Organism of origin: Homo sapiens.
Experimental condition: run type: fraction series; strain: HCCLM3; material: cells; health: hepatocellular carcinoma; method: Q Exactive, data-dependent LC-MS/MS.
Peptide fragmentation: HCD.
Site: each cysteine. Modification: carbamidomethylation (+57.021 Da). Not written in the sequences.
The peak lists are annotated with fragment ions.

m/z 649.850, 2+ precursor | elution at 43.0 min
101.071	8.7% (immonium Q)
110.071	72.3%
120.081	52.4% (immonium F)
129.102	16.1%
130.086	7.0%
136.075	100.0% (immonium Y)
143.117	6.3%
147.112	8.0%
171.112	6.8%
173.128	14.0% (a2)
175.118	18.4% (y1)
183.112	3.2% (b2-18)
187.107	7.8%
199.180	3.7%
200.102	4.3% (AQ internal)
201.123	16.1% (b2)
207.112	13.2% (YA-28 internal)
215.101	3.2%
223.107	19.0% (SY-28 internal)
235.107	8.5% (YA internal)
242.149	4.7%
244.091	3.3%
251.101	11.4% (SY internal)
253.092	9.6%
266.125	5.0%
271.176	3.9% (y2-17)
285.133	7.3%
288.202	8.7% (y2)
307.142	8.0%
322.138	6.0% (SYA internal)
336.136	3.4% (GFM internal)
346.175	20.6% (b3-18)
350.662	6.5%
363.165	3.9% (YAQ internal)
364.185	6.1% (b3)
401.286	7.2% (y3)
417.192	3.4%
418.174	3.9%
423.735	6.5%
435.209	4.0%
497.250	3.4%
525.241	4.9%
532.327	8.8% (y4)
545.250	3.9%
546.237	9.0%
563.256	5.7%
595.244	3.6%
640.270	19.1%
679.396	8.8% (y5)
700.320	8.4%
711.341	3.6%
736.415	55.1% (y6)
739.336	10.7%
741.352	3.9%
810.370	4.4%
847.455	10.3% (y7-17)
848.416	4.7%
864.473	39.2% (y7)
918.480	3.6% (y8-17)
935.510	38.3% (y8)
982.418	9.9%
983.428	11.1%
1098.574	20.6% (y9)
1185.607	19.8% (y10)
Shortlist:
  ISYAQGFMLLR - secure
Mods: none; Explained intensity: 64%; Protein's organism: Homo sapiens; Neutral mass: 1297.685 Da